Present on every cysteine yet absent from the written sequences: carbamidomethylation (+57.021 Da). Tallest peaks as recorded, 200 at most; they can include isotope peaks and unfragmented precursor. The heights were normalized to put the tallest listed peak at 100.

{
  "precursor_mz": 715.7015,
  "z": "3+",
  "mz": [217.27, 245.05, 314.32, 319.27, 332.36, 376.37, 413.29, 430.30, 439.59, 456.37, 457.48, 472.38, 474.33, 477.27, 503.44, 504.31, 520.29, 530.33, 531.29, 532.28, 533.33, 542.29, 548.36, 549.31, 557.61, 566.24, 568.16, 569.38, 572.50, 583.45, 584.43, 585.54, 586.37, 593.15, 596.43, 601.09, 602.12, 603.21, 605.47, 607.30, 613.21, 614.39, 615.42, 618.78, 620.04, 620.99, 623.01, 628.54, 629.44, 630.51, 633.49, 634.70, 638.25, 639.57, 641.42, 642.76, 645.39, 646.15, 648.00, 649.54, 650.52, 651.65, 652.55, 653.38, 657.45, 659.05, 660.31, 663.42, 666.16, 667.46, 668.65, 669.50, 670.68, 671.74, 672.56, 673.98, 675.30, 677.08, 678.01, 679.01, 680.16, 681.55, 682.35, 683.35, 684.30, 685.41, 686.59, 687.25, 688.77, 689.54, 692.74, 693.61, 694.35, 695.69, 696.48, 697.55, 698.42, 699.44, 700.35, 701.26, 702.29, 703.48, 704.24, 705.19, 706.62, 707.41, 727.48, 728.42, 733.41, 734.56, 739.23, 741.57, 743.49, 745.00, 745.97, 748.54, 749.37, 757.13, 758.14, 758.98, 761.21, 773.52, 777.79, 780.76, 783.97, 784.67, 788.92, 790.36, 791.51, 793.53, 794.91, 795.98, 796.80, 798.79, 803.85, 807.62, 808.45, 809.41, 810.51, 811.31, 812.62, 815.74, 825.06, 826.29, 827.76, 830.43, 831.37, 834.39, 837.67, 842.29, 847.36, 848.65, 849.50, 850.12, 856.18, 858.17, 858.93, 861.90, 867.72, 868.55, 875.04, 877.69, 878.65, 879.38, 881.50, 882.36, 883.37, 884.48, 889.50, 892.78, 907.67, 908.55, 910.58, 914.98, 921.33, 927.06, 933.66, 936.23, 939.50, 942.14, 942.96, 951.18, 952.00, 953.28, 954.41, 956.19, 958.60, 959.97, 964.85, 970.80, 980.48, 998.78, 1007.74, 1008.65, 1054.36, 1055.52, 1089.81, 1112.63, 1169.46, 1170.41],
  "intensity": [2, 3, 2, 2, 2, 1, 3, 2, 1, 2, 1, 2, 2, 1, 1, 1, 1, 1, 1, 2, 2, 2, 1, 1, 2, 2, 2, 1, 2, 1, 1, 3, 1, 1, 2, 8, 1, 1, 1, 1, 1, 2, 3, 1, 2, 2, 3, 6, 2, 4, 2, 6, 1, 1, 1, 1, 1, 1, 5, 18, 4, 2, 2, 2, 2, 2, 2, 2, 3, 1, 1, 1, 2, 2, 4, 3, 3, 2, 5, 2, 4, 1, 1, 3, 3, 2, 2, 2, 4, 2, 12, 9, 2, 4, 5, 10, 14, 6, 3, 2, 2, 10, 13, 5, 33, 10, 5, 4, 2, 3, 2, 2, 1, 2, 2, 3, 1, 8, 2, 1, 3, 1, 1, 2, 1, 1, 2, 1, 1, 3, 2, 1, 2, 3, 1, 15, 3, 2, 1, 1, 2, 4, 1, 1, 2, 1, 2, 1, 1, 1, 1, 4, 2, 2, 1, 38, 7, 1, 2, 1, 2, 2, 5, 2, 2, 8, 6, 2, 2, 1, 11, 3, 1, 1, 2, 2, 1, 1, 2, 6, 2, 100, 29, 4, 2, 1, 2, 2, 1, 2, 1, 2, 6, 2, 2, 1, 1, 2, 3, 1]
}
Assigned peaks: y11(2+) = 601.09; y12(2+) +P = 649.54; y13(2+) +S = 692.74; y14(2+) +Q = 757.13; y15(2+) +T = 807.62; y16(2+) +T = 858.17; y17(2+) +V = 907.67; y18(2+) +S = 951.18; b2 +MI = 245.05; b5 +SVT = 532.28; b17-H2O(2+) or b17-NH3(2+) = 882.36
Rank 1: MISVTTQSPPPKPEATDAFK
Est. probability: 99%
Error: +0.1 ppm
Matched intensity: 30%
Cleavages seen: 8 of 19
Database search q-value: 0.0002
Measured neutral mass: 2144.083 Da

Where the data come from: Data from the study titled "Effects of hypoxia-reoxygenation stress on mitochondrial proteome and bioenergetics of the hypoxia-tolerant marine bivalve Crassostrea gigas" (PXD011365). The origin of the sample is Magallana gigas. The sample: material: gill mitochondria; extract: phosphoprotein-enriched mitochondrial proteins. The proteins underwent trypsin digestion. Fragment tolerance: 0.5 m/z.